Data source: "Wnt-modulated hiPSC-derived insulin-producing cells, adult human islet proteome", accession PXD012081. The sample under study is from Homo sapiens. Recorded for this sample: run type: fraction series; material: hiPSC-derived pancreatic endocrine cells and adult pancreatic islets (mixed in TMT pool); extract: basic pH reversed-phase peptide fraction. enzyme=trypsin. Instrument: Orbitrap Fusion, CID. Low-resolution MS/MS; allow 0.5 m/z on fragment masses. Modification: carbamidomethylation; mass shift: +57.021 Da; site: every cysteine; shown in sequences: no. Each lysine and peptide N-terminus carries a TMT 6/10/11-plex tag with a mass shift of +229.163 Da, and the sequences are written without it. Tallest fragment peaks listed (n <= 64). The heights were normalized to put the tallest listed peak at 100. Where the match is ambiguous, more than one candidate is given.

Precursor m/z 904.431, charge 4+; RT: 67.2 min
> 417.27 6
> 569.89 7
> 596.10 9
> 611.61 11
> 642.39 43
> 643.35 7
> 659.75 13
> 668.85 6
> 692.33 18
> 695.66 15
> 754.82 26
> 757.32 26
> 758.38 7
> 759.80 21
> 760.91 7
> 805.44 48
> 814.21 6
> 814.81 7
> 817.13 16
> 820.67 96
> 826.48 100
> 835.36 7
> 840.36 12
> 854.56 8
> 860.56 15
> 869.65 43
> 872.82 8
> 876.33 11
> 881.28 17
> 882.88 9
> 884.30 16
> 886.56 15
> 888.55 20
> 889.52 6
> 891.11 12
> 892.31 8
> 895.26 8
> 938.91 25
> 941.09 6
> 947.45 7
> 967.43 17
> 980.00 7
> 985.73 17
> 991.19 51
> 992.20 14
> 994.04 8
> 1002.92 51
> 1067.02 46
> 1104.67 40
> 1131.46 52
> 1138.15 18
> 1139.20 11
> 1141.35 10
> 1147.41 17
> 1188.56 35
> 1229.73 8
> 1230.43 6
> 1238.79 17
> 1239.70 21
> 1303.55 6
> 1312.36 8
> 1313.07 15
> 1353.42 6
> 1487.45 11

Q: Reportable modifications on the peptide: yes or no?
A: Affirmative: oxidation on M21.

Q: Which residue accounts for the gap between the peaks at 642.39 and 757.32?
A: Gap 114.93: aspartate (D), residue mass 115.03.

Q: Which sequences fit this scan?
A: VYPEKDQAENEDGAQENTFSM[+15.9949]DPQLER [confident]

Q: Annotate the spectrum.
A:
- 417.27: y3
- 642.39: y5
- 757.32: y6
- 991.19: y8
- 569.89: y9++
- 1353.42: y11
- 869.65: y15++
- 596.10: b6++
- 659.75: b7++
- 695.66: b8++
- 759.80: b9++
- 817.13: b10++
- 881.28: b11++
- 938.91: b12++
- 967.43: b13++
- 1002.92: b14++
- 1067.02: b15++
- 1131.46: b16++
- 1188.56: b17++
- 1313.07: b19++
- 1487.45: b22++
- 994.04: b14-H2O++
- 1303.55: b19-H2O++
- 643.35: y5 M+1
- 758.38: y6 M+1

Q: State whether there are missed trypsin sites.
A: Yes, 1; the enzyme did not cut after K5.

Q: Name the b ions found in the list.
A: b6, b7, b8, b9, b10, b11, b12, b13, b14, b15, b16, b17, b19 and b22.

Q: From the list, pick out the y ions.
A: y3, y5, y6, y8, y9, y11 and y15.

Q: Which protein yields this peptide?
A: Dynamin-2 (DNM2, P50570), residues 625 to 651.